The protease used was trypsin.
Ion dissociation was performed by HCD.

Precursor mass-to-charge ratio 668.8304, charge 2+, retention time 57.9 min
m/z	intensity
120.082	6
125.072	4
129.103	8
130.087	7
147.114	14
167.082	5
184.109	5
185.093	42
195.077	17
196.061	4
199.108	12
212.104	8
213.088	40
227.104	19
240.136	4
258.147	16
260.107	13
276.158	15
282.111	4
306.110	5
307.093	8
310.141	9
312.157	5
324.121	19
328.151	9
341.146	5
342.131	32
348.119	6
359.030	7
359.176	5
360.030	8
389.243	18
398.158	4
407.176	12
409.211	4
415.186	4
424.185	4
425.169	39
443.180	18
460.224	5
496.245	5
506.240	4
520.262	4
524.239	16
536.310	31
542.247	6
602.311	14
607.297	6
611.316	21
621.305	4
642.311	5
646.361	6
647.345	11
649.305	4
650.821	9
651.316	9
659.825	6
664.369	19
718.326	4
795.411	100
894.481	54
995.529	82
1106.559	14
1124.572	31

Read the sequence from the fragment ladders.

The precursor at m/z 668.8304, charge 2+, has a neutral mass of 1335.646 Da.

y series read C-terminus first; origin at water plus a proton (19.018):
y1 147.114: +128.096 = K
y2 276.158: +129.044 = E
y3 389.243: +113.085 = L/I
y4 536.310: +147.067 = F
y5 664.369: +128.059 = Q
y6 795.411: +131.042 = M
y7 894.481: +99.070 = V
y8 995.529: +101.048 = T
y9 1124.572: +129.043 = E
Remaining mass between the last y ion and MH+: 212.08 = a gap (could be D + P, in either order)

Beginning at a proton (1.007), read the b ions from the N-terminus:
b2 213.088: +212.081 = a gap (could be D + P, in either order)
b3 342.131: +129.043 = E
b4 443.180: +101.049 = T
b5 542.247: +99.067 = V

Together the steps give {212.081}ETVMQFLEK, with each open stretch written as its mass. I and L are not distinguished.

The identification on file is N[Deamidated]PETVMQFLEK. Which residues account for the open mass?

212.081 Da is N[Deamidated]P, whose residues add up to 212.080.
Total: 1335.638 Da calculated, 1335.646 Da from the precursor.

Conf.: secure, 99%
Annotated peaks: {"y6": 795.411, "y8": 995.529, "y7": 894.481, "a2": 185.093, "b2": 213.088, "b4-H2O": 425.169, "b3": 342.131, "y4": 536.310, "y9": 1124.572, "y10^2+": 611.316, "b3-H2O": 324.121, "y5": 664.369, "internal PE": 227.104, "y3": 389.243, "b4": 443.180, "b2-H2O": 195.077, "b5-H2O": 524.239, "y2-H2O": 258.147, "y2": 276.158, "y10-H2O^2+": 602.311, "y9-H2O": 1106.559, "y1": 147.114, "internal MQ": 260.107, "internal MQF": 407.176, "internal PE-CO": 199.108, "y5-NH3": 647.345, "internal PET-H2O": 310.141, "internal PET": 328.151, "y1-H2O": 129.103, "y1-NH3": 130.087, "b5": 542.247, "F immonium": 120.082, "y5-H2O": 646.361, "parent-H2O^2+": 659.825, "internal TVMQ": 460.224, "internal VMQ": 359.176, "internal MQFL": 520.262, "a4": 415.186, "b2-NH3": 196.061}